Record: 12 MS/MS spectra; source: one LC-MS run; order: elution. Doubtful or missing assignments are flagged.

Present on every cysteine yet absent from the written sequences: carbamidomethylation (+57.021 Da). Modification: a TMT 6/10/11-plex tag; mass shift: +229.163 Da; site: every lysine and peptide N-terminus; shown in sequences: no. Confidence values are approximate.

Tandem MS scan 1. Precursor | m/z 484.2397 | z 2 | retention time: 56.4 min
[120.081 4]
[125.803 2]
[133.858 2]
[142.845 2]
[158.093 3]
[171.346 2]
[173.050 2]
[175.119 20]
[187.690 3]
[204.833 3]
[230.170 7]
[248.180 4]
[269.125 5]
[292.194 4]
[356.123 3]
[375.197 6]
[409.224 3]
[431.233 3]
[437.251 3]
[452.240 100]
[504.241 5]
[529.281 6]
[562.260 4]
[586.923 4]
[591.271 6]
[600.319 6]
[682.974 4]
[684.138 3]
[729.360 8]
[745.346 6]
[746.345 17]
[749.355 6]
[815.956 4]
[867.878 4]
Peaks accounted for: no assignments
Interpretation: no reliable match

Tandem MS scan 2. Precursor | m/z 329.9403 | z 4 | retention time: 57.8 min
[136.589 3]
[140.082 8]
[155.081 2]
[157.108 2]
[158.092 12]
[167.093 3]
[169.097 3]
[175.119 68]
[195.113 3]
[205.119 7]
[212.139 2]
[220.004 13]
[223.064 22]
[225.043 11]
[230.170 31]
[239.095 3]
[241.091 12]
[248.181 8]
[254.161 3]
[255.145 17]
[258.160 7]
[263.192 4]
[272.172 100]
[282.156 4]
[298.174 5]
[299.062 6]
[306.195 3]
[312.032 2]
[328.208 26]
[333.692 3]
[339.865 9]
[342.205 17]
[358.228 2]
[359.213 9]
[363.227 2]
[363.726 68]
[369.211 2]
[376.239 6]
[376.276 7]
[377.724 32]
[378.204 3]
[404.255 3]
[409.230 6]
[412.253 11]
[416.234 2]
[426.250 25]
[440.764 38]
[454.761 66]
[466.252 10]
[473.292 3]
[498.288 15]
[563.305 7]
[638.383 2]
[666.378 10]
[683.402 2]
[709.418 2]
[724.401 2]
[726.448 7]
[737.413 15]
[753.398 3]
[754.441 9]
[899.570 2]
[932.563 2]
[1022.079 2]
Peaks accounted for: [(136.589, "y2^2"), (155.081, "int. PG"), (157.108, "y1-18"), (158.092, "y1-17"), (169.097, "int. PA"), (175.119, "y1"), (205.119, "y3^2"), (230.170, "cleaved tag"), (254.161, "y2-18"), (255.145, "y2-17"), (258.160, "b2^2"), (272.172, "y2"), (282.156, "y5^2"), (298.174, "b3-17^2"), (333.692, "b4-17^2"), (342.205, "b4^2"), (359.213, "b1"), (369.211, "b5-17^2"), (377.724, "b5^2"), (409.230, "y3"), (426.250, "b6^2"), (454.761, "b7^2"), (466.252, "y4"), (498.288, "b2-17"), (563.305, "y5"), (666.378, "b4-17"), (683.402, "b4"), (726.448, "a5"), (737.413, "b5-17"), (754.441, "b5")]
Interpretation: ERPAAPGHPR
Estimated probability: 99%

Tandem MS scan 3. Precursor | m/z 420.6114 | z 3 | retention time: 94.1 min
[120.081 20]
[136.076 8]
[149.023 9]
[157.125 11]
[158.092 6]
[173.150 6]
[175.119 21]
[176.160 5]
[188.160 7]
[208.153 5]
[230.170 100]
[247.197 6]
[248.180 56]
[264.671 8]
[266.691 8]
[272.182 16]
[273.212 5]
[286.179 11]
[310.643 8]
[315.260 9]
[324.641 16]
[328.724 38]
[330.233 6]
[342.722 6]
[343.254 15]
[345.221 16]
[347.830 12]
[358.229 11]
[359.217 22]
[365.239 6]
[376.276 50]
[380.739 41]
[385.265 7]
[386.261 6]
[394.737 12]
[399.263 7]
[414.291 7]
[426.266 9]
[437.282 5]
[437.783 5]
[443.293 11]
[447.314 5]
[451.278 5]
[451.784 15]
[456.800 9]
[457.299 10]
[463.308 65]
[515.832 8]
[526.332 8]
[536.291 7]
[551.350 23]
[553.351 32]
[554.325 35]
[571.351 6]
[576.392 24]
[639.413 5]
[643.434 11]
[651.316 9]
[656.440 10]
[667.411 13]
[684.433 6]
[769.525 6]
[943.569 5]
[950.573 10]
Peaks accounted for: [(230.170, "cleaved tag"), (315.260, "a1"), (342.722, "b4^2"), (343.254, "b1"), (376.276, "y1"), (399.263, "b5^2"), (457.299, "b2"), (463.308, "y2"), (576.392, "y3"), (656.440, "a4"), (667.411, "b4-17"), (684.433, "b4")]
Interpretation: LNARISK
Estimated probability: 70%
Alternative assignments: anything else (confidence 30%)

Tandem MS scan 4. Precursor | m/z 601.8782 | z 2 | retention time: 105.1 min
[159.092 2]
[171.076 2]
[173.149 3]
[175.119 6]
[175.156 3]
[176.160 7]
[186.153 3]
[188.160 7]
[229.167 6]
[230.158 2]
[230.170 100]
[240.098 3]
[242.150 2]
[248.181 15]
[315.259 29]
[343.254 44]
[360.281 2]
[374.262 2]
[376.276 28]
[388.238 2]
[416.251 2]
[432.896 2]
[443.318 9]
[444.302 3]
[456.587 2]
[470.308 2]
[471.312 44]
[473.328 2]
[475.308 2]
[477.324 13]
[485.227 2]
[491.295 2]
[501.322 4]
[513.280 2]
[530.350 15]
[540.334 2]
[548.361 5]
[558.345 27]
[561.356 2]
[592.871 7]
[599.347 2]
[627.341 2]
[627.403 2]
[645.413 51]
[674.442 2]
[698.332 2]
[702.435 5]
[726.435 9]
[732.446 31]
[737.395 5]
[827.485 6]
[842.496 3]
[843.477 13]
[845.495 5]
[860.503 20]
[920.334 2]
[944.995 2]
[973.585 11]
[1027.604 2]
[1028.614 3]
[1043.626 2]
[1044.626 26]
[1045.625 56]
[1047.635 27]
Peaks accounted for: [(230.170, "cleaved tag"), (315.259, "a1"), (343.254, "b1"), (376.276, "y1"), (443.318, "a2"), (471.312, "b2"), (477.324, "y2"), (530.350, "a3"), (540.334, "b3-18"), (548.361, "y3"), (558.345, "b3"), (592.871, "p-18^2"), (627.403, "y4-18"), (645.413, "y4"), (726.435, "b5"), (732.446, "y5"), (827.485, "b6"), (842.496, "y6-18"), (843.477, "y6-17"), (860.503, "y6")]
Interpretation: LQSPATK
Estimated probability: 90%

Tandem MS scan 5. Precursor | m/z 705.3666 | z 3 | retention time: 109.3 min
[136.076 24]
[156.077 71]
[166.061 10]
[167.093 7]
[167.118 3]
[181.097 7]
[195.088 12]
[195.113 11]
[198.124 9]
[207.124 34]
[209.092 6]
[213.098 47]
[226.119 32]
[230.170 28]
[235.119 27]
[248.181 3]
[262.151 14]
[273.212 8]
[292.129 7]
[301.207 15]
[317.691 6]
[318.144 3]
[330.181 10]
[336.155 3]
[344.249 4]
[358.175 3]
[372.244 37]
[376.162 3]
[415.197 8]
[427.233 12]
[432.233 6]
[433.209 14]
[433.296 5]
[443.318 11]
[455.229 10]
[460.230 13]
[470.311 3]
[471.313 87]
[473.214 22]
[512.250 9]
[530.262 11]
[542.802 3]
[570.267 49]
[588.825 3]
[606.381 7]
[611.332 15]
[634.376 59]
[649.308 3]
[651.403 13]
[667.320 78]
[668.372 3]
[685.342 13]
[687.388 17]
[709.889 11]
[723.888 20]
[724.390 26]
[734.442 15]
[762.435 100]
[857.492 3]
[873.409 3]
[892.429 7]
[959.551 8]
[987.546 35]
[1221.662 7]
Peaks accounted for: no assignments
Interpretation: none found

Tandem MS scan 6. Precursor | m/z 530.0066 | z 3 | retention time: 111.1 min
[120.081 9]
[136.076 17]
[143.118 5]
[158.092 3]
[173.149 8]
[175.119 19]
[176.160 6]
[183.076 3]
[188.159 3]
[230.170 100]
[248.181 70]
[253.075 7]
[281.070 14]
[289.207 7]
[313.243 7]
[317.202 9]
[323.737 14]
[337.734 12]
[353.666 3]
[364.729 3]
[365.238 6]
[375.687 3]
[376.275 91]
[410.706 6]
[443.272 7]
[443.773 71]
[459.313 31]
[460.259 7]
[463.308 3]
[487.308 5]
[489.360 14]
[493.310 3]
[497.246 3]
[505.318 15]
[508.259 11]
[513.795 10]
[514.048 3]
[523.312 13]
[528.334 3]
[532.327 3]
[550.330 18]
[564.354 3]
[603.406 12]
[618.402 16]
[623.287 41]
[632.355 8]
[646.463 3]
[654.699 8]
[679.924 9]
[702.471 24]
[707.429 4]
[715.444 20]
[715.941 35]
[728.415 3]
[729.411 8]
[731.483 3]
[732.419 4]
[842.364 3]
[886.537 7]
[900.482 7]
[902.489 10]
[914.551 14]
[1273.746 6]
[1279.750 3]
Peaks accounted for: [(230.170, "cleaved tag"), (289.207, "a1"), (317.202, "b1"), (337.734, "b2^2"), (376.275, "y1"), (443.773, "b4^2"), (489.360, "y2"), (493.310, "b5^2"), (550.330, "b6^2"), (603.406, "y3"), (646.463, "a2"), (702.471, "y4"), (886.537, "b4"), (914.551, "y6")]
Interpretation: SKPDVNLK
Estimated probability: 99%

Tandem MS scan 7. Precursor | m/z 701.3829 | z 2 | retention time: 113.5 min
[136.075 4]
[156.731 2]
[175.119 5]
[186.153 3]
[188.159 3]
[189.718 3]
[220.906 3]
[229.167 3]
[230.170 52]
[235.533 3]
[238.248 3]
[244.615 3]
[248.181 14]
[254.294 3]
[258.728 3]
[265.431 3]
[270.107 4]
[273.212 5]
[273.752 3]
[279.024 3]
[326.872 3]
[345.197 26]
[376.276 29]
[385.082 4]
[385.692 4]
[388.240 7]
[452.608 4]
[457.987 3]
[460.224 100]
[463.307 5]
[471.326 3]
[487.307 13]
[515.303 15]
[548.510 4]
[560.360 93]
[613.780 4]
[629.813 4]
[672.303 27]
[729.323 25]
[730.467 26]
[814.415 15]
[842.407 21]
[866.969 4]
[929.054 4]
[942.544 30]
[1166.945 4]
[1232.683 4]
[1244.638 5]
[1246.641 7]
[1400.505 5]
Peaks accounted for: [(230.170, "cleaved tag"), (270.107, "int. PDG"), (345.197, "b1"), (376.276, "y1"), (460.224, "b2"), (463.307, "y2"), (560.360, "y3"), (672.303, "b4"), (729.323, "b5"), (730.467, "y5"), (814.415, "a6"), (842.407, "b6"), (942.544, "y7")]
Interpretation: DDPDGIPSK
Estimated probability: 99%

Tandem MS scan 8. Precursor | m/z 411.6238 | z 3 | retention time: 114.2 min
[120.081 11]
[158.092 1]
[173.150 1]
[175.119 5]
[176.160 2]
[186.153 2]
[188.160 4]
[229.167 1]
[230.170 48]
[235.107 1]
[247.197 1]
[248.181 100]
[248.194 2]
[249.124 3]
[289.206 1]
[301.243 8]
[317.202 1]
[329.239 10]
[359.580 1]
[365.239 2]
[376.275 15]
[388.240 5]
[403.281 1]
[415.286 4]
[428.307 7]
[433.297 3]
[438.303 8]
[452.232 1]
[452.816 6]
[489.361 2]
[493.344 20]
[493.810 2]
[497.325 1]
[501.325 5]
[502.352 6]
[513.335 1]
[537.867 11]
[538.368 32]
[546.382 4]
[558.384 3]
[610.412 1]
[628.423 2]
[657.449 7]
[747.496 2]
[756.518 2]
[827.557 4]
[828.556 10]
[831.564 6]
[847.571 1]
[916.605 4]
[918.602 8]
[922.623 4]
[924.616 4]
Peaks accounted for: no assignments
Interpretation: none found

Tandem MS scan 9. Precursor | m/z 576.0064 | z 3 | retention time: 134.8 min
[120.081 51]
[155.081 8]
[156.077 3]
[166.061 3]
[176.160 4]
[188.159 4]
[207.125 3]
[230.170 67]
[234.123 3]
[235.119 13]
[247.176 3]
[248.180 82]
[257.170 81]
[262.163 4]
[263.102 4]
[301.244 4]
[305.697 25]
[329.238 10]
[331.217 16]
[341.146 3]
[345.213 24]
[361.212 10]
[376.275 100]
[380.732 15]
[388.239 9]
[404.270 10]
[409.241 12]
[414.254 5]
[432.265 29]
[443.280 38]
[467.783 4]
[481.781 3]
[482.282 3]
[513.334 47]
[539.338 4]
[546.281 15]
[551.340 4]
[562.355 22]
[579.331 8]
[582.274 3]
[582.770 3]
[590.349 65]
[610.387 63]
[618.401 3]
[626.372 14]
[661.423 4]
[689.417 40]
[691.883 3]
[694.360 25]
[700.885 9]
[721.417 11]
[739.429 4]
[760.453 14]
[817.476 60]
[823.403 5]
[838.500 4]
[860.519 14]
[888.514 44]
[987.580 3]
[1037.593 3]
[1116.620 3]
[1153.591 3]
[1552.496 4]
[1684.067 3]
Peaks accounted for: [(120.081, "Imm-F"), (207.125, "int. PH-28"), (230.170, "cleaved tag"), (235.119, "int. PH"), (257.170, "y2^2"), (301.244, "a1"), (305.697, "y3^2"), (329.238, "b1"), (361.212, "y4-18^2"), (376.275, "y1"), (443.280, "b2"), (513.334, "y2"), (562.355, "a3"), (590.349, "b3"), (610.387, "y3"), (661.423, "a4"), (689.417, "b4"), (721.417, "y4-18"), (739.429, "y4"), (760.453, "b5"), (817.476, "b6"), (838.500, "y5"), (860.519, "a7"), (888.514, "b7"), (987.580, "b8"), (1037.593, "y8"), (1116.620, "b9")]
Interpretation: VNFVAGAVEPHK
Estimated probability: 99%

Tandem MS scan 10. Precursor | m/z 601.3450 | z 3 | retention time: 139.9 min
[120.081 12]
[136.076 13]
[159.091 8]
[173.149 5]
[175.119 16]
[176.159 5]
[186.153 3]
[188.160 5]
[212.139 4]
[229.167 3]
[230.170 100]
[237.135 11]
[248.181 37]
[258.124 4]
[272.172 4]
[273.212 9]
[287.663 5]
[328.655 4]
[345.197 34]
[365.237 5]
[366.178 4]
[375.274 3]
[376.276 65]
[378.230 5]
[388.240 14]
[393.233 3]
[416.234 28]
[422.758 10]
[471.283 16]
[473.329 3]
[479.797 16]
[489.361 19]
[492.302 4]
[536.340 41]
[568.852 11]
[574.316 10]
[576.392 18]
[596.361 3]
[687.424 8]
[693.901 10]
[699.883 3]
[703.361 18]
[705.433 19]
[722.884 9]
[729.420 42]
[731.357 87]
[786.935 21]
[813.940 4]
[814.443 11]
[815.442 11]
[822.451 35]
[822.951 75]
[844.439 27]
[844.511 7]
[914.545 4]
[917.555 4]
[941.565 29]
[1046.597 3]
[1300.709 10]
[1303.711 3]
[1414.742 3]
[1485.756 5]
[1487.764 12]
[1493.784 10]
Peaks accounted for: [(159.091, "Imm-W"), (230.170, "cleaved tag"), (258.124, "int. AW"), (345.197, "b1"), (376.276, "y1"), (388.240, "a2"), (416.234, "b2"), (422.758, "y5-17^2"), (471.283, "y6-17^2"), (479.797, "y6^2"), (489.361, "y2"), (536.340, "y7^2"), (574.316, "a3"), (576.392, "y3"), (687.424, "y4-18"), (693.901, "y9^2"), (703.361, "a4"), (705.433, "y4"), (729.420, "y10^2"), (731.357, "b4"), (844.439, "b5"), (844.511, "y5-17"), (941.565, "y6-17")]
Interpretation: DAWEIPRESIK
Estimated probability: 60%
Alternative assignments: DAWEIPRESLK (confidence 40%)
Leucine and isoleucine cannot be told apart here.

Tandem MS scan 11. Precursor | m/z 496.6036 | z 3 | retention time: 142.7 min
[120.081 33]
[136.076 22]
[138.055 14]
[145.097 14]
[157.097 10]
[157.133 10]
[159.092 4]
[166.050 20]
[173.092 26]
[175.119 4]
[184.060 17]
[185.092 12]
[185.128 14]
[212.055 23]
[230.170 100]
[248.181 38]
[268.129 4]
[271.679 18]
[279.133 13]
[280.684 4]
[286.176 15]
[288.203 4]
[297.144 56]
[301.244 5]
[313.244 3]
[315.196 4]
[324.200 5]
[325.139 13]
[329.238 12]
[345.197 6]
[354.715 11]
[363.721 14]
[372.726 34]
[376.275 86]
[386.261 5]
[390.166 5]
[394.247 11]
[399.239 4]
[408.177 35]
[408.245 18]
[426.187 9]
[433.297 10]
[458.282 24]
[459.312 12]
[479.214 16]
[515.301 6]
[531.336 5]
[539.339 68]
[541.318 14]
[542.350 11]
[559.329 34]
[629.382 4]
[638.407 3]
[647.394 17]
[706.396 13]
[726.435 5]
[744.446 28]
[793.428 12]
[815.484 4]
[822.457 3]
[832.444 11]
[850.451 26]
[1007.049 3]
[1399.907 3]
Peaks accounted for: no assignments
Interpretation: not identified

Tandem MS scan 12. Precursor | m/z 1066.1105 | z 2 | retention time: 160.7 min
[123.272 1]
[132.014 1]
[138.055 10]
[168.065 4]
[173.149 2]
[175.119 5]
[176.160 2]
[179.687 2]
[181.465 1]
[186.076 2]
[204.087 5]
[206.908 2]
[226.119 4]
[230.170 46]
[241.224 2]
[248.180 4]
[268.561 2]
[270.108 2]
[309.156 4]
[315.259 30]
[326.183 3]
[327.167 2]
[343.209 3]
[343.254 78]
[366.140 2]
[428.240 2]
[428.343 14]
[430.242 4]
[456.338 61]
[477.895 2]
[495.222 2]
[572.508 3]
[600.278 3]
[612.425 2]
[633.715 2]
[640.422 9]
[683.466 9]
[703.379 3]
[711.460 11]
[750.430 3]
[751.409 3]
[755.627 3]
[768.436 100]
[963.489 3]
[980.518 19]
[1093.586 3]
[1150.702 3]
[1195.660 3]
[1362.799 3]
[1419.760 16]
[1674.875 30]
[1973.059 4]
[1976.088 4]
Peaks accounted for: no assignments
Interpretation: unassigned

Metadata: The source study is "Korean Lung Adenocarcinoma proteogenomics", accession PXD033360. Sample source (organism): Homo sapiens. Recorded for this sample: material: lung tissue; clinical group: never-smoker lung adenocarcinoma without EGFR or ALK alteration; extract: tryptic peptides, high-pH reversed-phase fraction, global proteome; fraction: 14. Cleavage enzyme: trypsin. Instrument: Q Exactive (fragmentation by HCD).